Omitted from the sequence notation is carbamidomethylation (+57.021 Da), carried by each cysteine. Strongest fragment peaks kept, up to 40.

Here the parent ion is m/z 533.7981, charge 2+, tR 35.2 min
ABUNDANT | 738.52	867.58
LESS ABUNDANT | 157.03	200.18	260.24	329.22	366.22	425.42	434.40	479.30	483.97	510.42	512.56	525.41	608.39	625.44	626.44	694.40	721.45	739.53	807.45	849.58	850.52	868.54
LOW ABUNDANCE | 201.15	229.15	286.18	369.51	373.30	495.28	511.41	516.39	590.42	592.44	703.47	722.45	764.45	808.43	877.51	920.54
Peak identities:
260.24  y2 +IK
373.30  y3 +L
510.42  y4 +H
625.44  y5 +D
738.52  y6 +L
867.58  y7 +E
434.40  y7^2
483.97  y8^2 +V
200.18  b2 +[Carbamyl]-GV
329.22  b3 +E
694.40  b6 +LDH
807.45  b7 +L
920.54  b8 +I
608.39  y5-NH3
721.45  y6-NH3
849.58  y7-H2O
425.42  y7-H2O^2
511.41  y4 M+1
626.44  y5 M+1
722.45  y6-NH3 M+1
739.53  y6 M+1
808.43  b7 M+1
868.54  y7 M+1
Interpretation: [Carbamyl]-GVELDHLIK, more likely than not, 70% / none of these, less likely, 30%
Observed mass: 1065.582 Da

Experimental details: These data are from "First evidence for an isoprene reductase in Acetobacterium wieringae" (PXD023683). Sample details: organism: enrichment culture (Acetobacterium wieringae and Comamonas sp.); material: cells; medium: H2/bicarbonate minimal medium; treatment: isoprene; time: 10 days. The protease used was trypsin. Peptides were fragmented with HCD and the spectra were recorded on Orbitrap Fusion Lumos. Fragment tolerance: 0.5 m/z.